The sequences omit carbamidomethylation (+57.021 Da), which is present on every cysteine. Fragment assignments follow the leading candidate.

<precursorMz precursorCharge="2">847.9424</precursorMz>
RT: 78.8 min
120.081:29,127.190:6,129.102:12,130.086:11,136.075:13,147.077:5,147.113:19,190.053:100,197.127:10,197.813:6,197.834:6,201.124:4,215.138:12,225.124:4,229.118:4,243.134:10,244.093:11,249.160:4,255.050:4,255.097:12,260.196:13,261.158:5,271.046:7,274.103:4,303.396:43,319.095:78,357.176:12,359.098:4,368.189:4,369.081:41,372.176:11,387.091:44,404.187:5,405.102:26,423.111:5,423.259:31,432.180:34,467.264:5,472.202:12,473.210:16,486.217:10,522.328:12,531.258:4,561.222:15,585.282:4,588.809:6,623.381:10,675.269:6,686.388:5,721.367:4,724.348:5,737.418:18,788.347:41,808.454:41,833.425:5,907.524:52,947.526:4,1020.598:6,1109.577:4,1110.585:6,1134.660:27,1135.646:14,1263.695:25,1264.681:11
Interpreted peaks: 129.102 [y(1)-18], 130.086 [y(1)-17], 136.075 [imm(Y)], 147.113 [y(1)], 190.053 [b(1)], 201.124 [TV internal], 215.138 [EL-28 internal], 225.124 [EL-18 internal], 243.134 [EL internal], 244.093 [EN internal], 255.097 [b(2)-64], 260.196 [y(2)], 319.095 [b(2)], 357.176 [LEN internal], 372.176 [ELE internal], 404.187 [a(3)], 423.259 [y(3)], 432.180 [b(3)], 486.217 [ELEN internal], 522.328 [y(4)], 561.222 [b(4)], 623.381 [y(5)], 675.269 [b(5)], 724.348 [b(6)-64], 737.418 [y(6)], 788.347 [b(6)], 808.454 [y(7)], 907.524 [y(8)], 1020.598 [y(9)], 1134.660 [y(10)], 1263.695 [y(11)]
What it could be:
- [Acetyl]-M[Oxidation]ELENIVANTVYLK	near certain
Calculated mass: 1693.8597 Da
Error: +6.2 ppm
Species: Stylophora pistillata
Observed mass: 1693.870 Da

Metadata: The specimen is from Stylophora pistillata. The sample: material: whole body tissue; treatment: seawater pCO2 ~480 ppm (control); time: 62 days; medium: seawater at 28 C; method: Q Exactive HF, label-free. The proteins were cleaved with trypsin. Spectra were acquired by HCD fragmentation.